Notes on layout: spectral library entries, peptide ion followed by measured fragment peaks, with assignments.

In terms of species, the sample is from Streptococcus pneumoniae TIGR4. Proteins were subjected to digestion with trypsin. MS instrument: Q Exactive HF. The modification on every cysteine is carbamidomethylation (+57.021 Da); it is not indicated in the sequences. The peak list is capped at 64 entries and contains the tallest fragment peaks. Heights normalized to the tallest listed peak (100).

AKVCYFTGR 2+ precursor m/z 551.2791
84.0813	20	immonium K-17
86.0965	10	?
87.0655	6	?
110.0720	6	?
112.0868	3	immonium R-17
120.0807	7	immonium F
120.4307	2	?
127.0883	2	?
129.1023	100	?
130.0998	9	?
133.0606	8	?
136.0748	4	immonium Y
145.0974	6	?
147.1126	3	?
155.1184	7	?
158.0923	5	y1-17
166.0877	5	?
169.1008	2	?
171.1143	3	?
172.1057	2	?
175.1193	16	y1
183.1227	12	?
200.1400	25	b2
211.1063	3	?
222.0667	3	?
228.1341	3	?
234.1080	3	?
240.1323	4	?
243.1095	2	?
244.1647	5	?
249.1231	3	?
251.1509	3	?
256.1657	11	?
257.1622	3	?
260.1075	4	?
281.1964	7	b3-18
283.1440	4	?
296.1064	3	?
299.2073	9	b3
305.1628	4	?
306.1640	7	?
307.1632	8	?
308.1911	4	?
310.1524	3	?
316.1588	2	y3-17
324.1016	4	?
325.1519	8	?
333.1884	3	y3
357.2148	2	?
423.1677	4	int. VCY
463.2358	3	y4-17
480.2606	10	y4
506.2720	2	?
514.7855	5	?
515.7661	6	y8^2
524.2978	4	?
533.3235	5	?
543.2947	3	?
643.3130	13	y5
644.3405	4	?
803.3521	23	y6
902.4011	19	y7
903.4286	9	?
Conf.: 0.99

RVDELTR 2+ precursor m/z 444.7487
70.0658	23	?
71.0497	3	?
72.0814	31	immonium V
73.0474	13	?
74.0608	9	immonium T
84.0447	5	immonium E-18
86.0967	12	immonium L/I
91.0577	24	?
101.0712	6	?
112.0872	15	immonium R-17
115.0868	8	?
116.0705	7	?
129.1016	8	?
140.0814	3	?
144.0662	6	?
147.1133	4	?
149.0441	16	?
157.1062	7	?
158.0926	20	y1-17
167.0551	20	?
169.1342	11	?
175.1189	58	y1
178.0535	4	?
179.0374	4	?
197.1277	5	?
210.0270	9	?
211.0508	41	?
223.0631	4	?
225.0438	9	?
228.1597	7	?
246.1803	3	?
256.1757	3	b2
259.1396	12	y2-17
267.8844	6	?
276.1665	4	y2
282.1887	3	?
299.2191	5	?
324.9883	5	?
341.0182	23	?
342.0146	4	?
342.9959	7	?
347.8470	3	?
354.1761	6	b3-17
357.2027	6	?
359.0279	100	?
371.2028	27	b3
374.2388	3	?
389.2512	11	y3
414.2182	3	?
415.2243	5	?
422.7373	6	?
435.7426	4	p-18^2
436.2359	46	p-17^2
441.1986	3	?
472.2526	3	a4
473.3096	3	?
483.2222	6	b4-17
500.2459	21	b4
518.2910	17	y4
613.3319	9	b5
633.3167	7	y5
670.3408	3	?
714.3810	5	b6
732.3848	7	y6
Conf.: 0.99